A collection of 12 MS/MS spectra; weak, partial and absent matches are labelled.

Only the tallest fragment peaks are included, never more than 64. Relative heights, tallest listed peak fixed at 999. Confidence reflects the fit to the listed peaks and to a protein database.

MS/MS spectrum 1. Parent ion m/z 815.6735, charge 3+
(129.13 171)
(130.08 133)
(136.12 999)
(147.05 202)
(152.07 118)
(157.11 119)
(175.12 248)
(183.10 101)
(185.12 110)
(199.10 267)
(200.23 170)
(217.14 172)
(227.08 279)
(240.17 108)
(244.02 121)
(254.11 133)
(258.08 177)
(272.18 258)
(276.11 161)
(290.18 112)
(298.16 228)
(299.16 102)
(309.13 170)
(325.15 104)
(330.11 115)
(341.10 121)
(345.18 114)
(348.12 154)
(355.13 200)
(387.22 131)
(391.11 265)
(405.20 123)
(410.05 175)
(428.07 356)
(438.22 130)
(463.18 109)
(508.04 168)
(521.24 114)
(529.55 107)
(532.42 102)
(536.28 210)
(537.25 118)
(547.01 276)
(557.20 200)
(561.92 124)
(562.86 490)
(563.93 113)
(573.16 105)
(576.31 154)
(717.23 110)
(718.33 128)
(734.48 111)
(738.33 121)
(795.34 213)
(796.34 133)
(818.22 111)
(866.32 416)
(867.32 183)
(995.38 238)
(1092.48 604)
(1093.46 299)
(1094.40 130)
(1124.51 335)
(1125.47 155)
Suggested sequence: SSDTPSSSS(ph)PLNLPEAGSDMEEK
P(correct): 50%
Other candidates: SSDTPS(ph)SSSPLNLPEAGSDMEEK [20%]; SSDTPSSS(ph)SPLNLPEAGSDMEEK [15%]; SSDTPSS(ph)SSPLNLPEAGSDMEEK [10%]
The peaks do not settle the modification site.
Source protein: Capping protein-inhibiting regulator of actin dynamics (Cracd, Q5PR69) | Residues: 96-118
Peak assignments, assuming the first:
m/z 1092.48: y10
m/z 866.32: y8
m/z 1093.46: y10 13C
m/z 391.11: b4
m/z 175.12: b2
m/z 995.38: y9
m/z 795.34: y7
m/z 536.28: y4
m/z 147.05: y1 or a2
m/z 557.20: b6-H2O
m/z 867.32: y8 13C
m/z 129.13: y1-H2O
m/z 276.11: y2
m/z 796.34: y7 13C
m/z 387.22: y3-H2O
m/z 405.20: y3
m/z 738.33: y6
m/z 157.11: b2-H2O
m/z 290.18: b3
m/z 818.22: b9-H3PO4

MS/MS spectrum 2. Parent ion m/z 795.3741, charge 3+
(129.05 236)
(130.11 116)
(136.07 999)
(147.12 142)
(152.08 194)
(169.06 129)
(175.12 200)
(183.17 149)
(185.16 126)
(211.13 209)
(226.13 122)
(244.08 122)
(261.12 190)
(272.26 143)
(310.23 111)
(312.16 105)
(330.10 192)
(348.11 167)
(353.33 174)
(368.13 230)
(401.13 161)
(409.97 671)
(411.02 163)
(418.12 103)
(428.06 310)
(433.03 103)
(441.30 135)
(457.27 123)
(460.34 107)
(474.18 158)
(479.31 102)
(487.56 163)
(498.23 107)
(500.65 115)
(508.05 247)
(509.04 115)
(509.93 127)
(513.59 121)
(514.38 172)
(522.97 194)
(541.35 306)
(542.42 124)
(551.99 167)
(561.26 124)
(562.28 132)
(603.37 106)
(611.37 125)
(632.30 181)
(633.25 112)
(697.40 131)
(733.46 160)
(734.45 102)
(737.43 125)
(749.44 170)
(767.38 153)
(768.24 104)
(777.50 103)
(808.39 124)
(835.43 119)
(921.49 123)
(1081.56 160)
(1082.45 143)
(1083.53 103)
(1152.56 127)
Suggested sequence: unassigned

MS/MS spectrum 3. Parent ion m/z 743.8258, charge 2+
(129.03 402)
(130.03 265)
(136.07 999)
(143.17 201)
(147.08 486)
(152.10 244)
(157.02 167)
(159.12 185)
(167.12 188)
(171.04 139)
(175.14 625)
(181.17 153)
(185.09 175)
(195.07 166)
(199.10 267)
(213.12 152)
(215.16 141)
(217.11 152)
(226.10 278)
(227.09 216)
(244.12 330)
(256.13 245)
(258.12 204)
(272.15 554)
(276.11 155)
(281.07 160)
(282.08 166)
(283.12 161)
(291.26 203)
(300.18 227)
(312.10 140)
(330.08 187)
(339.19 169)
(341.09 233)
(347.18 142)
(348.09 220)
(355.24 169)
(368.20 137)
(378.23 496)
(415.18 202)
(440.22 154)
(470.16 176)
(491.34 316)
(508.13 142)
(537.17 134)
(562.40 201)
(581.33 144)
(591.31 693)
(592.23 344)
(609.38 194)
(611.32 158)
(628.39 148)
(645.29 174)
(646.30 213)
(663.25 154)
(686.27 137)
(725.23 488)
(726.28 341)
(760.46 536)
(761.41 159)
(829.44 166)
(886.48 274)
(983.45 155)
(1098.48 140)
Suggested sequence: SSVDNGS(ph)PTALSGSK
P(correct): 99%
Cleavages seen: 8 of 14 | Source protein: Rho GTPase-activating protein 24 (Arhgap24, Q8C4V1) | Residues: 384-398
Peak assignments:
m/z 175.14: b2
m/z 760.46: y8
m/z 378.23: y4
m/z 147.08: a2 or y1
m/z 491.34: y5
m/z 886.48: y10-H3PO4
m/z 256.13: b3-H2O
m/z 291.26: y3
m/z 562.40: y6
m/z 157.02: b2-H2O
m/z 829.44: y9-H3PO4
m/z 761.41: y8 13C
m/z 663.25: y7
m/z 217.11: y2-NH3
m/z 1098.48: y11

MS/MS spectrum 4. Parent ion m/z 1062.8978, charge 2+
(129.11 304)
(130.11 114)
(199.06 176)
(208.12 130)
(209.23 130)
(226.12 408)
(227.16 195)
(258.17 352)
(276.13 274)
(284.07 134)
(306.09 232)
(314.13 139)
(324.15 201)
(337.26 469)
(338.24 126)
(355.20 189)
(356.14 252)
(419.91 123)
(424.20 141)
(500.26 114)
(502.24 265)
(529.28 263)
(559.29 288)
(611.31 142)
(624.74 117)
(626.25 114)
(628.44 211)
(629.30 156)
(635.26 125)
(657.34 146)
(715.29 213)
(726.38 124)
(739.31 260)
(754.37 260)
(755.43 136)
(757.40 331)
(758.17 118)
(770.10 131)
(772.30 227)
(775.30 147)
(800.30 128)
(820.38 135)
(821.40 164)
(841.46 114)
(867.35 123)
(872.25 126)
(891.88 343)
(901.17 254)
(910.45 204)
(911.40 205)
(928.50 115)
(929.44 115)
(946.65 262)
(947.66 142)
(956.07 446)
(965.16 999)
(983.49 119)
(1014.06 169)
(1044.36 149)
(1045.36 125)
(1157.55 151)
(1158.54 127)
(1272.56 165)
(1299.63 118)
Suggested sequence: KPESSKDS(ph)SEDES(ph)GPEEK
P(correct): 45%
Other candidates: KPESSKDSS(ph)EDES(ph)GPEEK [40%]; KPESSKDS(ph)S(ph)EDESGPEEK [5%]
The peaks do not settle the modification site.
Source protein: ADP-ribose glycohydrolase MACROD2 (Macrod2, Q3UYG8) | Residues: 276-293
Peak assignments, assuming the first:
m/z 337.26: b3-H2O
m/z 226.12: b2
m/z 258.17: y2-H2O
m/z 757.40: y7-H3PO4
m/z 129.11: y1-H2O
m/z 559.29: y5
m/z 276.13: y2
m/z 502.24: y4
m/z 529.28: b5
m/z 754.37: b7-H2O
m/z 772.30: b7
m/z 911.40: a8
m/z 355.20: b3
m/z 1014.06: precursor-H3PO4(2+)
m/z 657.34: b6
m/z 424.20: b4-H2O
m/z 208.12: b2-H2O
m/z 726.38: y6
m/z 928.50: b9-H3PO4
m/z 841.46: b8-H3PO4

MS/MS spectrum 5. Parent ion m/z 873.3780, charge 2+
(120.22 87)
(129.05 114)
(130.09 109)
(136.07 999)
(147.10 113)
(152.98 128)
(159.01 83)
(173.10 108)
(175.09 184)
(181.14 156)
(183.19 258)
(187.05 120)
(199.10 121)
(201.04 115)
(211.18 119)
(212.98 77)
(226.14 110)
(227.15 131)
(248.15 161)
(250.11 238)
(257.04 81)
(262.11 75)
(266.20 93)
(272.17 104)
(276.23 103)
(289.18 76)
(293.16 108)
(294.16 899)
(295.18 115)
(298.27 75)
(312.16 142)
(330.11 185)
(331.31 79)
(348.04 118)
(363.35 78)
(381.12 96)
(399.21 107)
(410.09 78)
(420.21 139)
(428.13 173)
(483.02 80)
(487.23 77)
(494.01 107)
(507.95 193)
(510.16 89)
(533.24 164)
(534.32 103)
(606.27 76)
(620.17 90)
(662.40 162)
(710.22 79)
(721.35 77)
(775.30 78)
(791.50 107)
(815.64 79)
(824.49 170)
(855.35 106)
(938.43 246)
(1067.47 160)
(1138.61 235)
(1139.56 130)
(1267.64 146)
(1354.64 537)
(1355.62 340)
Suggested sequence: T(ph)PLSEAEFEEIMNR
P(correct): 50%
Other candidates: TPLS(ph)EAEFEEIMNR [45%]
The peaks do not settle the modification site.
Source protein: Cleavage and polyadenylation specificity factor subunit 6 (Cpsf6, Q6NVF9) | Residues: 407-420
Peak assignments, assuming the first:
m/z 294.16: b3-H3PO4
m/z 1354.64: y11
m/z 1355.62: y11 13C
m/z 938.43: y7
m/z 1138.61: y9
m/z 175.09: y1
m/z 824.49: precursor-H3PO4(2+)
m/z 533.24: y4
m/z 662.40: y5
m/z 1067.47: y8
m/z 181.14: b2-H3PO4
m/z 1267.64: y10
m/z 420.21: y3
m/z 1139.56: y9 13C
m/z 791.50: y6
m/z 272.17: y2-NH3
m/z 381.12: b4-H3PO4
m/z 510.16: b5-H3PO4
m/z 120.22: imm F
m/z 710.22: b7-H3PO4
m/z 289.18: y2
m/z 262.11: b2-NH3

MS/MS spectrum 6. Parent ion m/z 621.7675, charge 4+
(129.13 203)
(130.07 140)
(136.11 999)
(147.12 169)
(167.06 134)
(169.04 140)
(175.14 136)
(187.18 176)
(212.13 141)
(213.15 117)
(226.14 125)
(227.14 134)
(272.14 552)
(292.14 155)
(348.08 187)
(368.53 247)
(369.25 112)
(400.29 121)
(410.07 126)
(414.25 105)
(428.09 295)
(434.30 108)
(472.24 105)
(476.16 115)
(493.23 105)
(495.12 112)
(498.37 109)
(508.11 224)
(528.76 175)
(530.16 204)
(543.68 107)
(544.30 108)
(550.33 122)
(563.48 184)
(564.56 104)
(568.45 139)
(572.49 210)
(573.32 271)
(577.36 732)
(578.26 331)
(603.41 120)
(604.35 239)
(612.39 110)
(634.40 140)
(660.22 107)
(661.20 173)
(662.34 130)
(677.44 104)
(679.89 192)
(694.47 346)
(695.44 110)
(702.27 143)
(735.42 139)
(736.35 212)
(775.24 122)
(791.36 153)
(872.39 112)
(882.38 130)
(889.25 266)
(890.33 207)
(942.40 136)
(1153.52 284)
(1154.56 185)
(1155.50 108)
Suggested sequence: KYSNS(ph)DNVETIPNSGHMEEPR
P(correct): 85%
Other candidates: KYS(ph)NSDNVETIPNSGHMEEPR [10%]
The peaks do not settle the modification site.
Cleavages seen: 12 of 20 | Source protein: Metabotropic glycine receptor (Gpr158, Q8C419) | Residues: 942-962
Peak assignments, assuming the first:
m/z 136.11: imm Y
m/z 577.36: y10(2+)
m/z 272.14: y2
m/z 1153.52: y10
m/z 889.25: b7
m/z 530.16: y4
m/z 1154.56: y10 13C
m/z 528.76: y9(2+)
m/z 661.20: y5
m/z 292.14: b2
m/z 791.36: b7-H3PO4
m/z 175.14: y1
m/z 942.40: y8
m/z 775.24: b6
m/z 476.16: b4-NH3
m/z 660.22: b5
m/z 493.23: b4

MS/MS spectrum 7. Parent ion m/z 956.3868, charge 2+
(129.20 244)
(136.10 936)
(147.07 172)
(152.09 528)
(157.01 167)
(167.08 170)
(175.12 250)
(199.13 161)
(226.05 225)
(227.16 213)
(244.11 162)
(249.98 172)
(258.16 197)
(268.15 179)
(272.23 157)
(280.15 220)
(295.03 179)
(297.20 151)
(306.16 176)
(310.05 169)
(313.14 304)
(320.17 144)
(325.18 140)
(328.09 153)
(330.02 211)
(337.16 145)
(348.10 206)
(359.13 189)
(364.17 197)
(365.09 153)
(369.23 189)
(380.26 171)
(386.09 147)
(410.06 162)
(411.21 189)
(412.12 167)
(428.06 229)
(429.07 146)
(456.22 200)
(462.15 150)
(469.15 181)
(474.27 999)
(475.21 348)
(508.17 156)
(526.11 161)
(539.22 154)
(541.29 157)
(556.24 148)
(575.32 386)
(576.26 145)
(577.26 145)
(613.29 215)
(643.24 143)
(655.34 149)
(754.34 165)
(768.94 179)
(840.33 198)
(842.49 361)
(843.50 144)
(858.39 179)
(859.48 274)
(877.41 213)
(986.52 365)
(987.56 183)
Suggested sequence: unknown

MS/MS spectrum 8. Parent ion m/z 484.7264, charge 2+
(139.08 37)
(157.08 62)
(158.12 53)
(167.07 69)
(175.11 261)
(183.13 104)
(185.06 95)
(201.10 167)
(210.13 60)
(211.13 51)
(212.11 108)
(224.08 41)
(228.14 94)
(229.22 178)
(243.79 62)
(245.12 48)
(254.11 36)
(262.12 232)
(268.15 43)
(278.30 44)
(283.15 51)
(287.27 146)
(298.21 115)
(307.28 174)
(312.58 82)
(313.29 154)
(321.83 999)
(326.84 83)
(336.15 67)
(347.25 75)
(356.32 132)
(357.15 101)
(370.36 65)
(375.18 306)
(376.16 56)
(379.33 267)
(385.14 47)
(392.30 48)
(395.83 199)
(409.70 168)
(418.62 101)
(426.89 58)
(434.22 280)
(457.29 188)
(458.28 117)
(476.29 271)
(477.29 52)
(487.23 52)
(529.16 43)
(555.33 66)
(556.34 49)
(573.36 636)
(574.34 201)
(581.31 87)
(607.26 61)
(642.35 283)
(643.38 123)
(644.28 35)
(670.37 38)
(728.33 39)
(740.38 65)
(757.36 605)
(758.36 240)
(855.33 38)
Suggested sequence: LDS(ph)PTLSR
P(correct): 99%
Cleavages seen: 7 of 7 | Source protein: Sodium/hydrogen exchanger 1 (Slc9a1, Q61165) | Residues: 695-702
Peak assignments:
m/z 321.83: y6-H3PO4(2+)
m/z 573.36: y5
m/z 757.36: y7-H3PO4
m/z 375.18: y3
m/z 642.35: y6-H3PO4
m/z 476.29: y4
m/z 379.33: y7-H3PO4(2+)
m/z 175.11: y1
m/z 758.36: y7-H3PO4 13C
m/z 262.12: y2
m/z 574.34: y5 13C
m/z 229.22: b2
m/z 201.10: a2
m/z 287.27: y5(2+)
m/z 643.38: y6-H3PO4 13C
m/z 298.21: b3-H3PO4
m/z 555.33: y5-H2O
m/z 740.38: y6
m/z 157.08: y1-H2O
m/z 376.16: y3 13C
m/z 477.29: y4 13C
m/z 245.12: y2-NH3
m/z 855.33: y7

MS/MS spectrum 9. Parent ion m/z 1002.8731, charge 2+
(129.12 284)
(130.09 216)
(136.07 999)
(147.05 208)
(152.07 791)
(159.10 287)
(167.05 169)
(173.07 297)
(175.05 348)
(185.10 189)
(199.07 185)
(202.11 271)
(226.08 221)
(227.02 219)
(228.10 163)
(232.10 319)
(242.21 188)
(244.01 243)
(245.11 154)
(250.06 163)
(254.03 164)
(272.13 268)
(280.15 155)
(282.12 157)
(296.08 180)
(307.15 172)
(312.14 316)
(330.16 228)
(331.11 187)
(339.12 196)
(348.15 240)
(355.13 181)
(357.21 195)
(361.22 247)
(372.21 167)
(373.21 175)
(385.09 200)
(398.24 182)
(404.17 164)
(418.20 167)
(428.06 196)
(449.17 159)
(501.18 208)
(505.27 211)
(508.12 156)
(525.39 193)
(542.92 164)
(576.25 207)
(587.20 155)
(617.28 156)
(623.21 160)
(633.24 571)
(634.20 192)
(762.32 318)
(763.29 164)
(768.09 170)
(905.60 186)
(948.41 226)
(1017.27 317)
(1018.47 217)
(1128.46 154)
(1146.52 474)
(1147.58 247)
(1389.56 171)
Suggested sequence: NSNSDGWES(ph)WEGASGEGR
P(correct): 95%
Cleavages seen: 10 of 17 | Source protein: ADP-ribosylation factor GTPase-activating protein 1 (Arfgap1, Q9EPJ9) | Residues: 376-393
Peak assignments:
m/z 633.24: y7
m/z 1146.52: y11-H3PO4
m/z 175.05: y1
m/z 232.10: y2
m/z 762.32: y8
m/z 159.10: imm W
m/z 202.11: b2
m/z 361.22: y3
m/z 1147.58: y11-H3PO4 13C
m/z 948.41: y9
m/z 505.27: y5
m/z 501.18: b5-NH3
m/z 576.25: y6
m/z 385.09: b4-H2O
m/z 634.20: y7 13C
m/z 185.10: b2-NH3
m/z 1389.56: y13-H3PO4
m/z 418.20: y4
m/z 763.29: y8 13C

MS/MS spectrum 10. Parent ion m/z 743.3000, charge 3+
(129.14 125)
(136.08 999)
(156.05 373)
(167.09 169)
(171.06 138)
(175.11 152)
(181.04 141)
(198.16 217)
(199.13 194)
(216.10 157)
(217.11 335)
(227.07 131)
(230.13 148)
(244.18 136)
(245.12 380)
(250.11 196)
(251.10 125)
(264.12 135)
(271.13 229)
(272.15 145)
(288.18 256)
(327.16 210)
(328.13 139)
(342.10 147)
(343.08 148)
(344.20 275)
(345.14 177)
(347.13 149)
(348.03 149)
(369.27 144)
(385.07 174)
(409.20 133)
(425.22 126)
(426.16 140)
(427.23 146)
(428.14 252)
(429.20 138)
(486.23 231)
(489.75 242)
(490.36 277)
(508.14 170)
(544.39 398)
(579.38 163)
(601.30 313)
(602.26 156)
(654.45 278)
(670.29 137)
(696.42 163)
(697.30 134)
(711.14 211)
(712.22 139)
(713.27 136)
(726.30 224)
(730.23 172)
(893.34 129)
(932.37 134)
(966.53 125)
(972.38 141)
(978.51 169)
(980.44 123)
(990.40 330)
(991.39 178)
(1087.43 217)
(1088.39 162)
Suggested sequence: QSEPFVASQS(ph)PPYEDGSADH
P(correct): 65%
Other candidates: QSEPFVAS(ph)QSPPYEDGSADH [30%]
The peaks do not settle the modification site.
Source protein: Potassium channel subfamily K member 1 (Kcnk1, O08581) | Residues: 317-336
Peak assignments, assuming the first:
m/z 136.08: imm Y
m/z 544.39: y10(2+)
m/z 156.05: y1
m/z 990.40: y9
m/z 601.30: y6
m/z 486.23: y5
m/z 271.13: y2
m/z 1087.43: y10
m/z 327.16: b3-H2O
m/z 991.39: y9 13C
m/z 730.23: y7
m/z 1088.39: y10 13C
m/z 216.10: b2
m/z 602.26: y6 13C
m/z 342.10: y3
m/z 972.38: y9-H2O
m/z 429.20: y4
m/z 670.29: b6-H2O
m/z 893.34: y8
m/z 425.22: b4-NH3

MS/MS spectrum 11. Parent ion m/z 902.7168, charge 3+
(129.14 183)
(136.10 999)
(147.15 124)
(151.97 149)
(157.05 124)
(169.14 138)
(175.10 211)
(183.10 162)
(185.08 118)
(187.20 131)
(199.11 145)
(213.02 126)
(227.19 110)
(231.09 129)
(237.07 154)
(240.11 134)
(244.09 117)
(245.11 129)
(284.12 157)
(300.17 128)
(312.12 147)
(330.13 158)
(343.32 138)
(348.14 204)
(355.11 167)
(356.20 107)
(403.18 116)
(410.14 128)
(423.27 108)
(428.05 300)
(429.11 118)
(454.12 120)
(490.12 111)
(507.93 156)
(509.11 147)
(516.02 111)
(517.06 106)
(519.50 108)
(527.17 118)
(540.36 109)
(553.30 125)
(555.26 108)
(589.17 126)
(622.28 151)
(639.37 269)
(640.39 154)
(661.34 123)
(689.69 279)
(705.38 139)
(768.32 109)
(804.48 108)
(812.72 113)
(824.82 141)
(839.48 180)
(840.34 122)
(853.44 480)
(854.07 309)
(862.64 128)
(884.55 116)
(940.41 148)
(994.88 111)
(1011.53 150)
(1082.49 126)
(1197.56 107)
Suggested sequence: no peptide assigned

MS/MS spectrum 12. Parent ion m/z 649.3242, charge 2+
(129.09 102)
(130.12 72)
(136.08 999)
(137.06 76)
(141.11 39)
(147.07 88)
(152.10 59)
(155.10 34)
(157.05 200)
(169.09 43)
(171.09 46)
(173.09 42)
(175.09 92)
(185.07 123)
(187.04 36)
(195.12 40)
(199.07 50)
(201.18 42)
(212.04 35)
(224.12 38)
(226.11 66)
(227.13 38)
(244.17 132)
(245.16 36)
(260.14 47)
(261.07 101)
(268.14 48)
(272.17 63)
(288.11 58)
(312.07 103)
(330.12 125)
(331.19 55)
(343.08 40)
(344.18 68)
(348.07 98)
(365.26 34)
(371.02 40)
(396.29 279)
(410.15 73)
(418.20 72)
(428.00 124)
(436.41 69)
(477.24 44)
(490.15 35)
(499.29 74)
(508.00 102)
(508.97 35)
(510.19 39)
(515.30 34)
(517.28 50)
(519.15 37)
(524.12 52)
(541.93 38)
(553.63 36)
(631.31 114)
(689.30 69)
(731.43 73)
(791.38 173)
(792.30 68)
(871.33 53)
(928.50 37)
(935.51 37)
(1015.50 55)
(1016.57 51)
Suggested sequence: ALSGS(ph)ATLVSSPK
P(correct): 90%
Other candidates: ALSGSAT(ph)LVSSPK [5%]
The peaks do not settle the modification site.
Cleavages seen: 7 of 12 | Source protein: Transmembrane and coiled-coil domains protein 2 (Tmcc2, Q80W04) | Residues: 457-469
Peak assignments, assuming the first:
m/z 157.05: a2
m/z 244.17: y2 or a3
m/z 185.07: b2
m/z 129.09: y1-H2O
m/z 147.07: y1
m/z 499.29: y5-H2O
m/z 731.43: y7
m/z 418.20: y4
m/z 226.11: y2-H2O
m/z 272.17: b3
m/z 331.19: y3
m/z 1015.50: y11-H3PO4
m/z 517.28: y5
m/z 928.50: y10-H3PO4

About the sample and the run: In terms of species, the sample is from Mus musculus. Mass spectrometer: Orbitrap Fusion Lumos. Fragments were measured at unit resolution, so match them within 0.5 m/z.